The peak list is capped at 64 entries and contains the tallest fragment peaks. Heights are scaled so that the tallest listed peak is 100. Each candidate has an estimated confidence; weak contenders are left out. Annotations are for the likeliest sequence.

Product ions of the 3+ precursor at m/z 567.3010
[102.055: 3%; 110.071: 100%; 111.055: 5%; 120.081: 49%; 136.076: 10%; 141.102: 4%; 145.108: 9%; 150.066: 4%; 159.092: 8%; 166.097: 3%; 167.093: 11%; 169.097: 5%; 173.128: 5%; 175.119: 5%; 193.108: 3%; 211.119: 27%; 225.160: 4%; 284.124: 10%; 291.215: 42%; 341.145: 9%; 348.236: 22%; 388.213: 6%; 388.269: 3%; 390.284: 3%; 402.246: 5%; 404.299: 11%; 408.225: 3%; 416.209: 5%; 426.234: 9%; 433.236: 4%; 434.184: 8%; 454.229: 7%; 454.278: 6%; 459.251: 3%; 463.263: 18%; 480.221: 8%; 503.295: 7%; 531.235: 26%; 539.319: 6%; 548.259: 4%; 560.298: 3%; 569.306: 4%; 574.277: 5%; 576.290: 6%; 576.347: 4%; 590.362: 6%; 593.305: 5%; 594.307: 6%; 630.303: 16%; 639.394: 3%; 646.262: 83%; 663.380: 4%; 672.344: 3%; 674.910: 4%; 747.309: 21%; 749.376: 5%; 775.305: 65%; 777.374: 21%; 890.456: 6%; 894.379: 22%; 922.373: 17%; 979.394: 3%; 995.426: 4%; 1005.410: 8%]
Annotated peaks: 291.215 -> y1, 348.236 -> y2, 463.263 -> y3, 576.347 -> y4, 663.380 -> y5, 434.184 -> b2, 531.235 -> b3, 630.303 -> b4, 777.374 -> b5, 890.456 -> b6, 749.376 -> a5, 408.225 -> int FLF, 102.055 -> imm(E), 120.081 -> imm(F), 145.108 -> tag ion
Sequence: (+144.10)-C(+57.02)EPVFLFSLN(+0.98)GK(+144.10) [very high]
Modifications: an iTRAQ 4-plex tag on the N-terminus, carbamidomethylation on C1, deamidation on N10 and an iTRAQ 4-plex tag on K12
Elemental formula: C73[13C]6H122N16[15N]2O21S
Precursor error: -4.9 ppm
Bonds covered: 10 of 11
Organism: Mus musculus
Neutral mass: 1698.881 Da
Stretches of unproven order: C1-E2

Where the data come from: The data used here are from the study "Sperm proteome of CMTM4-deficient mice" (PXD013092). Sample: Mus musculus. Conditions of this sample: material: sperm; itraq mix: Cmtm4 knockout and wild type. Protein cleavage by trypsin. Spectra from Q Exactive.